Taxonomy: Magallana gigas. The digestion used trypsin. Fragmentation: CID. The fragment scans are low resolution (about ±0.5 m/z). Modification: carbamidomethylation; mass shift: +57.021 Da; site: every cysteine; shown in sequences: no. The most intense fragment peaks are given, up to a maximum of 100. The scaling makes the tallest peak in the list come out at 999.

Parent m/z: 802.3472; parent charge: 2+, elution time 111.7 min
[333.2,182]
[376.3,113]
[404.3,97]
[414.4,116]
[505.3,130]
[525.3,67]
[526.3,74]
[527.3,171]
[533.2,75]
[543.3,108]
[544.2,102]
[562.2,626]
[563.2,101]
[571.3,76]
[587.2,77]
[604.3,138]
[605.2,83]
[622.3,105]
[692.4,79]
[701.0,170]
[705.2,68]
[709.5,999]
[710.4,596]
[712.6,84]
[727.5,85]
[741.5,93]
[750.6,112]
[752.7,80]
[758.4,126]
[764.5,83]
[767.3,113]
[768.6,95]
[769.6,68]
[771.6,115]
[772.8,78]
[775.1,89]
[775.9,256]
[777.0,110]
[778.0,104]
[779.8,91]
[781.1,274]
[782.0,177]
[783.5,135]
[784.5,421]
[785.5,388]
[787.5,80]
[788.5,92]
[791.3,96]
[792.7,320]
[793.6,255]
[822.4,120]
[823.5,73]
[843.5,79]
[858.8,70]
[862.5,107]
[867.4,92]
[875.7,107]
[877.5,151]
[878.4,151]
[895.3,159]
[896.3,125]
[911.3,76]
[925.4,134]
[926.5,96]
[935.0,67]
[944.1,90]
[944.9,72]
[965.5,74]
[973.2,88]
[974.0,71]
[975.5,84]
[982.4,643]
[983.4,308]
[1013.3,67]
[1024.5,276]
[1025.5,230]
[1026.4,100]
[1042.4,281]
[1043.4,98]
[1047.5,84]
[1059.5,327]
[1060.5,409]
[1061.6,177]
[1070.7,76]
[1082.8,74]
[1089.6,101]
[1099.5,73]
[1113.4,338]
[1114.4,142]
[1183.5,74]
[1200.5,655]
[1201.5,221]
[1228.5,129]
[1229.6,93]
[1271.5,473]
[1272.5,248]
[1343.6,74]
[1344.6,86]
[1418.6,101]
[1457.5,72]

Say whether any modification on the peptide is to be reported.
No reportable modification.

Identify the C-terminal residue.
That is lysine (K).

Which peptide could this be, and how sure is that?
* NAFASMCIFGEDNK	99%

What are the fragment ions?
505.3 y4; 562.2 y5; 822.4 y7; 982.4 y8; 1113.4 y9; 1200.5 y10; 1271.5 y11; 1418.6 y12; 333.2 b3; 622.3 b6; 895.3 b8; 1042.4 b9; 1099.5 b10; 1228.5 b11; 1343.6 b12; 1457.5 b13; 692.4 y6-17; 965.5 y8-17; 1183.5 y10-17; 878.4 b8-17; 376.3 y3 or a4; 563.2 y5 iso1; 823.5 y7 iso1; 983.4 y8 iso1; 1043.4 b9 iso1; 1114.4 y9 iso1; 1201.5 y10 iso1; 1229.6 b11 iso1; 1272.5 y11 iso1

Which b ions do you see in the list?
b3, b6, b8, b9, b10, b11, b12 and b13.

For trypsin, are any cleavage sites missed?
Missed sites: 0.

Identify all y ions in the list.
y4, y5, y7, y8, y9, y10, y11 and y12.

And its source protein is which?
Elongation factor 1-gamma (A0A8W8I0T1), residues 339 to 352; it is shared, with other genes numbering 4.